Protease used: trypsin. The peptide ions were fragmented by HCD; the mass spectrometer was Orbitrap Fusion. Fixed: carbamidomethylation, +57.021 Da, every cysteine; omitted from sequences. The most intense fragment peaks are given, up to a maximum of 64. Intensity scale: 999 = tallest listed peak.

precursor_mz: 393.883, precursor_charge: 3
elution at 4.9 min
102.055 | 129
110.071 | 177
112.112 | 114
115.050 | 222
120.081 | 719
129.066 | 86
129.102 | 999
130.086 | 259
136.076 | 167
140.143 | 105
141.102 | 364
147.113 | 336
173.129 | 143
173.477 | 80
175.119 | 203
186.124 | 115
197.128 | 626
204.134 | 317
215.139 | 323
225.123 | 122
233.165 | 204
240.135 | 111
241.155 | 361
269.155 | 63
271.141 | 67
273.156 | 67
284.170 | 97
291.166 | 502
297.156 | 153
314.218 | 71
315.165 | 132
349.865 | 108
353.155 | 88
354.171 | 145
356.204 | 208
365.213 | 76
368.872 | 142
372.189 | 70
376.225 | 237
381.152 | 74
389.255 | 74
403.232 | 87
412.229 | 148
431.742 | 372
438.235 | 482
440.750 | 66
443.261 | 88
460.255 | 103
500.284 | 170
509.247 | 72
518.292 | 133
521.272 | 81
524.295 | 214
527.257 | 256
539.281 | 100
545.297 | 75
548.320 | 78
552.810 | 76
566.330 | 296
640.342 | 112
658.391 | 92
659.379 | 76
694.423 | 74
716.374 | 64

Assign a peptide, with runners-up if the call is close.
ELEK[+114.0429]KFSGK - 0.98

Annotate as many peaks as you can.
102.055 = a1; 120.081 = immonium F; 129.102 = y1-H2O; 130.086 = y1-NH3; 147.113 = y1; 186.124 = y2-H2O; 204.134 = y2; 215.139 = a2; 225.123 = b2-H2O; 273.156 = y3-H2O; 291.166 = y3; 438.235 = y4; 460.255 = y7-H2O(2+); 500.284 = internal EK[+114.0429]K; 548.320 = y5-H2O; 566.330 = y5

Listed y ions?
y1, y2, y3, y4 and y5.